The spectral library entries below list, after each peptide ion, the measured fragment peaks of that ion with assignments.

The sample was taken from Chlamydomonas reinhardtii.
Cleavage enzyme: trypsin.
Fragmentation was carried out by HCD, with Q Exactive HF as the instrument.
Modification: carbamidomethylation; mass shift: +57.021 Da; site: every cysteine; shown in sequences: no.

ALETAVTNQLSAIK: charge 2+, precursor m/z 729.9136
[101.071, 7] "Imm-Q"
[102.055, 9] "Imm-E"
[110.072, 21]
[120.081, 15]
[129.102, 11] "y1-H2O"
[130.065, 11]
[130.086, 14] "y1-NH3"
[136.076, 19]
[147.101, 8]
[147.113, 27] "y1"
[157.134, 100] "a2"
[159.092, 40]
[173.092, 9] "TA internal"
[175.119, 10]
[183.149, 9]
[185.093, 6]
[185.129, 84] "b2"
[211.144, 8]
[213.087, 20] "ET-H2O internal"
[216.098, 8] "TN internal"
[231.098, 8] "ET internal"
[235.144, 23]
[243.134, 10] "LE internal"
[244.093, 26]
[260.197, 10] "y2"
[263.139, 25]
[272.160, 7] "TAV internal"
[284.123, 14] "ETA-H2O internal"
[302.135, 7] "ETA internal"
[303.177, 6]
[314.171, 17] "b3"
[326.172, 7]
[331.234, 9] "y3"
[339.203, 7]
[373.169, 6]
[391.160, 8]
[397.208, 13] "b4-H2O"
[415.221, 8] "b4"
[418.266, 27] "y4"
[468.246, 14] "b5-H2O"
[477.261, 6]
[477.763, 10]
[478.264, 15]
[486.257, 10] "b5"
[531.351, 12] "y5"
[597.297, 6]
[615.310, 8]
[656.286, 6]
[659.411, 8] "y6"
[773.452, 19] "y7"
[806.416, 31]
[816.456, 11]
[817.460, 19]
[835.390, 6]
[874.499, 62] "y8"
[921.441, 6]
[953.517, 8]
[954.519, 20]
[973.569, 39] "y9"
[1002.501, 7]
[1044.608, 22] "y10"
[1145.652, 25] "y11"
[1274.686, 9] "y12"
[1275.697, 9] "y12 M+1"
How sure: 0.99